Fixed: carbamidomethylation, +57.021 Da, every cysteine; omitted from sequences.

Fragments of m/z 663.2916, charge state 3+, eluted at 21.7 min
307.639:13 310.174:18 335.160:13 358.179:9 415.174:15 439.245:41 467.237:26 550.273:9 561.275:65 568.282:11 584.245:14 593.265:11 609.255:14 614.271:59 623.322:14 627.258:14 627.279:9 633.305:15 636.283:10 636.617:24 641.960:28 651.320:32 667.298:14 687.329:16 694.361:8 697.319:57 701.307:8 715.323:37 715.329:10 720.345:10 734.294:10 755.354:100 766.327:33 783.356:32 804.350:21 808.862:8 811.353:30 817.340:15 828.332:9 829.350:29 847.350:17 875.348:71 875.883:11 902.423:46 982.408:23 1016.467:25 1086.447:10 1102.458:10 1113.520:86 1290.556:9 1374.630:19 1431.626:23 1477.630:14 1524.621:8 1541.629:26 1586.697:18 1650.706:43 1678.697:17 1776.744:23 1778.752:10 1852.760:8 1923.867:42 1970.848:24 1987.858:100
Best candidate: RYFM[Oxidation]TCPNFGHGGHYK, probability 99%
Modifications: oxidation on M4 | Precursor error: -4.4 ppm | Cleavages seen: 10 of 15 | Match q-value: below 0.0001 | Protein: Hemopexin (hpxb, A0A8D0ARE1) | Position in protein: 240-255
Annotation: 307.639 b4(2+) | 310.174 y2 | 439.245 a3 | 467.237 b3 | 550.273 b4-CH4SO | 561.275 y5 | 614.271 b4 | 641.960 prec-CH4SO(3+) | 651.320 b5-CH4SO | 687.329 a5 | 697.319 b5-H2O | 715.323 b5 | 734.294 b12-NH3(2+) | 755.354 y7 | 811.353 b6-CH4SO | 847.350 a6 | 875.348 b6 | 902.423 y8 | 1016.467 y9 | 1086.447 b8 | 1113.520 y10 | 1477.630 b13-CH4SO | 1524.621 b13-NH3 | 1541.629 b13 | 1650.706 y14-H2O | 1678.697 b14 | 1987.858 prec

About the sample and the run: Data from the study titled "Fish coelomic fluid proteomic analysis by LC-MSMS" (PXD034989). The protease here was trypsin. Acquisition instrument: timsTOF Pro.